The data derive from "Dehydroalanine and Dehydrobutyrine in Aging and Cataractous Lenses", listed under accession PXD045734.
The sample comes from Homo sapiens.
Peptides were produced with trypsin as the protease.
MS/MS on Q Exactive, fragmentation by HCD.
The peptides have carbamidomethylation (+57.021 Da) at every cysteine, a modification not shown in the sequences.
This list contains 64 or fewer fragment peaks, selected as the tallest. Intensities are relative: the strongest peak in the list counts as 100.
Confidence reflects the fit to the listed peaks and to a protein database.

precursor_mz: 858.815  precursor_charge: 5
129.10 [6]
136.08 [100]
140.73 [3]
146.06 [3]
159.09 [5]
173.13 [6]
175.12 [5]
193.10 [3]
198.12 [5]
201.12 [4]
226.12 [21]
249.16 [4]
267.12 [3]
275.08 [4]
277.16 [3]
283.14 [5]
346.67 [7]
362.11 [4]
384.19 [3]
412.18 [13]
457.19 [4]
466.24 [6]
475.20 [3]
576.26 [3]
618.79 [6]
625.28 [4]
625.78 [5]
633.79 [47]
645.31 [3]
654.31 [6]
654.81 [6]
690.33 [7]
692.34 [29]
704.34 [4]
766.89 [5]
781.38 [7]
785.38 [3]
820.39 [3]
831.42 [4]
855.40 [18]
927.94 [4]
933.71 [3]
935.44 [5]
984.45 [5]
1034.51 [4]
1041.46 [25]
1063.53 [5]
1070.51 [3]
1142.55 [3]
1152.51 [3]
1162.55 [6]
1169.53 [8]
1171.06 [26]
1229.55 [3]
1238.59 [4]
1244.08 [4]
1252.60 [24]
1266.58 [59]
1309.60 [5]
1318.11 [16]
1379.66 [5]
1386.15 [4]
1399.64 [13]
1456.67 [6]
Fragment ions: 175.12 [y1 +R]; 466.24 [y3 +YQ]; 692.34 [y5 +PE]; 346.67 [y5^2+]; 855.40 [y6 +Y]; 984.45 [y7 +E]; 1041.46 [y8 +G]; 1169.53 [y9 +Q]; 1266.58 [y10 +P]; 633.79 [y10^2+]; 1379.66 [y11 +L]; 690.33 [y11^2+]; 275.08 [b2 +CN]; 362.11 [b3 +S]; 475.20 [b4 +I]; 618.79 [b11^2+]; 654.31 [b12^2+ +A]; 785.38 [b14^2+ +VY]; 927.94 [b16^2+ +ER]; 1142.55 [b20^2+]; 1171.06 [b21^2+ +G]; 1252.60 [b22^2+ +Y]; 1318.11 [b23^2+ +M]; 1399.64 [b24^2+ +Y]; 576.26 [y9-H2O^2+]; 625.28 [y10-NH3^2+]; 457.19 [b4-H2O]; 645.31 [b12-H2O^2+]; 1162.55 [b21-NH3^2+]; 1244.08 [b22-NH3^2+]; 1309.60 [b23-NH3^2+]; 173.13 [internal-SI-CO]; 198.12 [internal-PQ-CO]; 201.12 [internal-SI]; 226.12 [internal-PQ]; 249.16 [internal-YI-CO]; 277.16 [internal-YI]; 283.14 [internal-PQG]; 412.18 [internal-PQGE]; 136.08 [imm. Y]; 159.09 [imm. W]; 625.78 [y10-NH3^2+ isotope]; 654.81 [b12^2+ isotope]
Ranking:
  CNSIKVEGGTW[Trp->Kynurenin]AVYERPNFAGYMYILPQGEYPEYQR - 85%
PTMs: oxidation to kynurenine on W11; Bond coverage: 21 of 35; Source protein: Gamma-crystallin S (CRYGS, P22914); Location: 37-72; Species: Homo sapiens; Order not shown by the fragments: C1-N2, K5-W11, V13-Y14, E15-R16, P17-A20, P32-E33, Y34-Q35